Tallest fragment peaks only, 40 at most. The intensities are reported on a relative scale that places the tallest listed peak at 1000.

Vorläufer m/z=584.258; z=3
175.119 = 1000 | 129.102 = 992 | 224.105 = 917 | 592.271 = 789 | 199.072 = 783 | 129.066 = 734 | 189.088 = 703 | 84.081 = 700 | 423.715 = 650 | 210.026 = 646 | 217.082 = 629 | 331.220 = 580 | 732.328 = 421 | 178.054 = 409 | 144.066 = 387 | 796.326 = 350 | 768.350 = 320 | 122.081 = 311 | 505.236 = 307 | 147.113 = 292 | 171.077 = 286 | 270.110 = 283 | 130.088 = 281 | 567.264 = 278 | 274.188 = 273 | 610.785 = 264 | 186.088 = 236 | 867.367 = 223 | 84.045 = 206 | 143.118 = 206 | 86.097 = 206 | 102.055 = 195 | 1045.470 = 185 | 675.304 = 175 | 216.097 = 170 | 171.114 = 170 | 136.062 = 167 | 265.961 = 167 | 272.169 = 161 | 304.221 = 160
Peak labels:
175.12 → y1
199.07 → b2-H2O
189.09 → a2
423.72 → y8(2+)
217.08 → b2
331.22 → y2
732.33 → y14(2+)
270.11 → b3-H2O
567.26 → y11(2+)
610.79 → y12(2+)
186.09 → internal GAG
84.05 → imm(E-H2O)
102.06 → imm(E)
1045.47 → y10-NH3
675.30 → y13(2+)
Suggested sequence: DTANESATDTGAGNDRR (prob. 0.99)
Explained intensity: 41%
Bonds covered: 8 of 16
Protein match: Transcriptional regulatory protein SDS3 (SDS3, P40505)
Protein's organism: Saccharomyces cerevisiae
Residues whose order the peaks leave open: D1-T2, A7-D9, T10-D15

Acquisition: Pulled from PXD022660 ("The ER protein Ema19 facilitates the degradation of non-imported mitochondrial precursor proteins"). The study covers Chlamydomonas reinhardtii and Saccharomyces cerevisiae. The study asks how the ER membrane protein Ema19 affects the fate of mitochondrial precursor proteins that fail to be imported in yeast. Sample conditions: material: cell lysate; medium: full medium with 2% glucose; extract: GFP-Trap co-immunoprecipitation, on-bead tryptic digest. Proteolysis: trypsin. The instrument used was Q Exactive HF. The software merged each recognised isotope cluster into one peak at charge 1.